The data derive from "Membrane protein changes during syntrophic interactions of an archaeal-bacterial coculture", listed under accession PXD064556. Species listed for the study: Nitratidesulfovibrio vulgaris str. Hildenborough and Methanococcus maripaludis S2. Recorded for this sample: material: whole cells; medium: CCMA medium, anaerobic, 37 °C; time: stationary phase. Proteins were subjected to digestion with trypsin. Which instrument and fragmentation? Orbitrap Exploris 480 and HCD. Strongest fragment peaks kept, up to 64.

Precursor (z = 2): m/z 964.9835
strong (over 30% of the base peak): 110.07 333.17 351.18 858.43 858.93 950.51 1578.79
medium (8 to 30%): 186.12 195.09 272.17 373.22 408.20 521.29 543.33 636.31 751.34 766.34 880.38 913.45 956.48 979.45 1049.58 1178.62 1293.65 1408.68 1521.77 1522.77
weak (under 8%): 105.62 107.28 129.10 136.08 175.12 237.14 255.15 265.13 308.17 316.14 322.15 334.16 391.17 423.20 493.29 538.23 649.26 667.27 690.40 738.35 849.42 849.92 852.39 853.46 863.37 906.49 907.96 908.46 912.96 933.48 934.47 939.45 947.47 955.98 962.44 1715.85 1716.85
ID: NVHGLDDEVPYFGITPR
Certainty: confident
PTMs: none | Formula: C87H129N23O27 | Calculated monoisotopic mass: 1927.9428 Da | Mass error: +5.0 ppm | Share of listed intensity explained: 88% | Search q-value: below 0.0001 | Source protein: Tungsten containing formylmethanofuran dehydrogenase, subunit A (fwdA, Q6LXU8) | Protein positions: 193-209 | Taxon: Methanococcus maripaludis | Stretches of unproven order: G13-I14
Peak identities: [(110.07, "immonium H"), (136.08, "immonium Y"), (175.12, "y1"), (186.12, "a2"), (195.09, "int(HG)"), (237.14, "int(VH)"), (255.15, "y2-NH3"), (272.17, "y2"), (308.17, "int(HGL)"), (333.17, "b3-H2O"), (351.18, "b3"), (373.22, "y3"), (391.17, "b4-NH3"), (408.20, "b4"), (423.20, "int(HGLD)"), (493.29, "a5"), (521.29, "b5"), (543.33, "y5"), (636.31, "b6"), (690.40, "y6"), (751.34, "b7"), (849.42, "y15-H2O++"), (849.92, "y15-H2O++ isotope"), (852.39, "a8"), (853.46, "y7"), (858.43, "y15++"), (858.93, "y15++ isotope"), (880.38, "b8"), (907.96, "y16++"), (908.46, "y16++ isotope"), (933.48, "y8-NH3"), (950.51, "y8"), (955.98, "prec-H2O++"), (956.48, "prec-NH3++"), (979.45, "b9"), (1049.58, "y9"), (1178.62, "y10"), (1293.65, "y11"), (1408.68, "y12"), (1521.77, "y13"), (1522.77, "y13 isotope"), (1578.79, "y14"), (1715.85, "y15"), (1716.85, "y15 isotope")]